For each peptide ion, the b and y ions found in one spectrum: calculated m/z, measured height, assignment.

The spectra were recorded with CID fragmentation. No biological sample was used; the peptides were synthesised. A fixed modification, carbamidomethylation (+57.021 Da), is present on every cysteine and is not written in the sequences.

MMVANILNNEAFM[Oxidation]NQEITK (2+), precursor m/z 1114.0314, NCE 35
361.245  6 = y3
362.157  4 = b3
433.194  3 = b4
490.287  14 = y4
547.237  4 = b5
549.268  1 = y9(2+)
618.346  8 = y5
660.321  21 = b6
727.833  1 = y12(2+)
732.389  31 = y6
773.405  10 = b7
784.375  3 = y13(2+)
840.917  1 = y14(2+)
879.424  49 = y7
887.448  10 = b8
1001.491  10 = b9
1026.492  74 = y8
1097.530  100 = y9
1130.533  10 = b10
1201.570  16 = b11
1226.572  33 = y10
1340.615  49 = y11
1348.639  12 = b12
1454.658  81 = y12
1495.674  9 = b13
1567.742  80 = y13
1609.717  4 = b14
1680.826  12 = y14
1737.776  8 = b15
1794.869  9 = y15
1865.906  3 = y16
1866.818  11 = b16
1964.975  4 = y17
1979.902  12 = b17

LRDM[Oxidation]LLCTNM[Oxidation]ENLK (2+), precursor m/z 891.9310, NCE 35
260.197  1 = y2
270.192  9 = b2
374.240  41 = y3
385.219  49 = b3
433.208  6 = y7(2+)
459.730  5 = b7(2+)
503.282  12 = y4
532.255  13 = b4
567.276  6 = b9(2+)
626.307  4 = y10(2+)
640.793  12 = b10(2+)
645.339  24 = b5
650.318  17 = y5
699.825  19 = y11(2+)
705.315  8 = b11(2+)
758.423  100 = b6
762.336  54 = b12(2+)
764.361  52 = y6
835.389  18 = y13(2+)
865.408  63 = y7
918.454  30 = b7
1019.501  21 = b8
1025.439  45 = y8
1133.544  18 = b9
1138.523  21 = y9
1251.607  6 = y10
1280.580  15 = b10
1398.643  23 = y11
1409.622  41 = b11
1513.670  9 = y12
1523.665  15 = b12
1636.749  27 = b13

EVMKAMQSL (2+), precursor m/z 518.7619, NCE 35
219.134  61 = y2
229.118  10 = b2
280.149  3 = b5(2+)
339.186  2 = y6(2+)
347.193  58 = y3
360.159  6 = b3
404.706  20 = y7(2+)
409.699  6 = b7(2+)
453.215  100 = b8(2+)
454.241  10 = y8(2+)
478.233  26 = y4
488.254  19 = b4
549.270  23 = y5
559.291  5 = b5
677.365  27 = y6
690.331  22 = b6
808.406  24 = y7
818.390  22 = b7
905.422  12 = b8
907.474  1 = y8

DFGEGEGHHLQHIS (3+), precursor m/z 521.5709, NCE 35
219.134  1 = y2
263.103  12 = b2
299.171  1 = y5(2+)
320.124  3 = b3
356.193  2 = y3
367.701  1 = y6(2+)
415.159  1 = b8(2+)
436.230  1 = y7(2+)
449.167  7 = b4
464.741  7 = y8(2+)
483.689  25 = b9(2+)
484.251  4 = y4
506.188  3 = b5
529.262  1 = y9(2+)
540.231  1 = b10(2+)
557.773  22 = y10(2+)
597.336  1 = y5
604.260  2 = b11(2+)
622.294  11 = y11(2+)
635.231  2 = b6
650.805  100 = y12(2+)
672.789  14 = b12(2+)
692.252  1 = b7
724.339  1 = y13(2+)
729.331  10 = b13(2+)
734.394  1 = y6
829.311  1 = b8
871.453  1 = y7
928.475  1 = y8
966.370  1 = b9
1057.517  1 = y9
1079.454  1 = b10
1207.513  1 = b11